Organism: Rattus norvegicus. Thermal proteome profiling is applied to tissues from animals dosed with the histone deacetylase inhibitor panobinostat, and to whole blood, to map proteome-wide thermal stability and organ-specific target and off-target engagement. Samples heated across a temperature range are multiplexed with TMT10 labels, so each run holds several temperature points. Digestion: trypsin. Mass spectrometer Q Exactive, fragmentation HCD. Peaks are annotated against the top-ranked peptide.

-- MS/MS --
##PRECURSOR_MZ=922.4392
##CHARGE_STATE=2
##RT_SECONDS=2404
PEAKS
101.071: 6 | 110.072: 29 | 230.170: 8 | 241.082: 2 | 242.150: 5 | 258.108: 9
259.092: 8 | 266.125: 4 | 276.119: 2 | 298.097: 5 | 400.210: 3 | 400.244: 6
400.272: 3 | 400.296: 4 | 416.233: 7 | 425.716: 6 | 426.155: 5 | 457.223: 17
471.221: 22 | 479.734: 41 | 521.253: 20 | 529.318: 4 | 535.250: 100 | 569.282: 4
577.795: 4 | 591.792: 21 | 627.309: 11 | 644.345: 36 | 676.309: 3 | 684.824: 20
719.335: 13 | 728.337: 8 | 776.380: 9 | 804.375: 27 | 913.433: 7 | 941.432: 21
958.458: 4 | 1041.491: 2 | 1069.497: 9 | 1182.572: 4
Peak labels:
mz,ion
276.119,y2 +QE
416.233,b2 +(+229.16)-GE
529.318,b3 +L
644.345,b4 +D
804.375,b5 +C(+57.02)
941.432,b6 +H
1069.497,b7 +Q
535.250,b7²⁺
1182.572,b8 +L
591.792,b8²⁺
627.309,b9²⁺ +A
684.824,b10²⁺ +D
728.337,b11²⁺ +S
258.108,y2-H2O
259.092,y2-NH3
676.309,b10-NH3²⁺
719.335,b11-H2O²⁺
776.380,a5
1041.491,a7
913.433,precursor-H2O²⁺
242.150,internal QL
266.125,internal HQ
298.097,internal C(+57.02)H
426.155,internal C(+57.02)HQ
101.071,immonium Q
110.072,immonium H
230.170,cleaved tag
Proposed sequence: (+229.16)-GELDC(+57.02)HQLADSLQE 0.99
Modified residues: a TMT 6/10/11-plex tag on the N-terminus and carbamidomethylation on C5; Chemical formula: C73[13C]4H123N20[15N]O29S; Matched intensity: 74%; Bonds covered: 11 of 13; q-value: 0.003; Source protein: Insulin-like growth factor-binding protein 4 (Igfbp4, P21744); Protein's organism: Rattus norvegicus; Neutral mass: 1842.864 Da; Stretches of unproven order: G1-E2, Q13-E14